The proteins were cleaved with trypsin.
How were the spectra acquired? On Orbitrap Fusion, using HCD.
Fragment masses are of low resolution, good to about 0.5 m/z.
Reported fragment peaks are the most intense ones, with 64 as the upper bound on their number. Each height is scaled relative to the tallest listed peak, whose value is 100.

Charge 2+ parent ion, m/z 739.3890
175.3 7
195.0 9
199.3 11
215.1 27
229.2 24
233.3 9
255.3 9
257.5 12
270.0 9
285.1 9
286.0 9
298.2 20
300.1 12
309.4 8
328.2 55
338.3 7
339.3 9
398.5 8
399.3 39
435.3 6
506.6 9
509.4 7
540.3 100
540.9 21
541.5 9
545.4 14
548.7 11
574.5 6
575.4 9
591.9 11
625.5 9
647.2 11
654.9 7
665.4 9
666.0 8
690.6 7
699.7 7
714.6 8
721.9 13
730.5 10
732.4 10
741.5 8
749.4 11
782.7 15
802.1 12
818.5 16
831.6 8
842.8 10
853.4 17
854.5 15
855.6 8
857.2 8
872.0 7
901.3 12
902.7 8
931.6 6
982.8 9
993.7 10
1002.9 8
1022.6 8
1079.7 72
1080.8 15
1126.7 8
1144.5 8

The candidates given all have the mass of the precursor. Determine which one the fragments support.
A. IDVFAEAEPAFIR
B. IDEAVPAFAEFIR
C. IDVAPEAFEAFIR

The answer is C. Matched b and y ions by option: 8 for A, 6 for B and 13 for C.

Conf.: 99%
Peak identities: 175.3 (y(1)+), 229.2 (b(2)+), 300.1 (a(3)+), 328.2 (b(3)+), 399.3 (b(4)+), 435.3 (y(3)+), 506.6 (y(4)+), 540.3 (y(9)++), 625.5 (b(6)+ or y(11)++), 730.5 (precursor-H2O++), 782.7 (y(6)+), 853.4 (y(7)+), 1079.7 (y(9)+), 1080.8 (y(9)+ isotope)